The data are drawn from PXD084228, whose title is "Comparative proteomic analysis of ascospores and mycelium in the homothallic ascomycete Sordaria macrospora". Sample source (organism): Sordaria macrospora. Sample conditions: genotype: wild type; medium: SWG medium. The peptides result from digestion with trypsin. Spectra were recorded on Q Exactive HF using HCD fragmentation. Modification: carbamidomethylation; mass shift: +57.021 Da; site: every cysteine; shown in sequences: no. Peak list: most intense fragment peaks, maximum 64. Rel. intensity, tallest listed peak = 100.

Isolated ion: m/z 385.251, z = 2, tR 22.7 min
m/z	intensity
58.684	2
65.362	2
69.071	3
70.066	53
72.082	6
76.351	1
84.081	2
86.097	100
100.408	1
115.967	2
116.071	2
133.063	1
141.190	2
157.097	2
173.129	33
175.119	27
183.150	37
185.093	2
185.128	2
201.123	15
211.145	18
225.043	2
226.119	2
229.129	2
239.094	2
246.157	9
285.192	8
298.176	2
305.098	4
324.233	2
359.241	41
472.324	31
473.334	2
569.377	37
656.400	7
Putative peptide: ISPLIAR
P(correct): 0.98
Modifications: none; Backbone bonds with an ion: 5 of 6; Stretches of unproven order: I1-S2
Matched peaks:
58.684	2	?
65.362	2	?
69.071	3	?
70.066	53	P immonium
72.082	6	?
76.351	1	?
84.081	2	?
86.097	100	L/I immonium
100.408	1	?
115.967	2	?
116.071	2	?
133.063	1	?
141.190	2	?
157.097	2	internal SP-CO
173.129	33	a2
175.119	27	y1
183.150	37	internal PL-CO
185.093	2	internal SP
185.128	2	internal IA
201.123	15	b2
211.145	18	internal PL
225.043	2	?
226.119	2	?
229.129	2	y2-NH3
239.094	2	?
246.157	9	y2
285.192	8	y5(2+)
298.176	2	b3
305.098	4	?
324.233	2	?
359.241	41	y3
472.324	31	y4
473.334	2	?
569.377	37	y5
656.400	7	?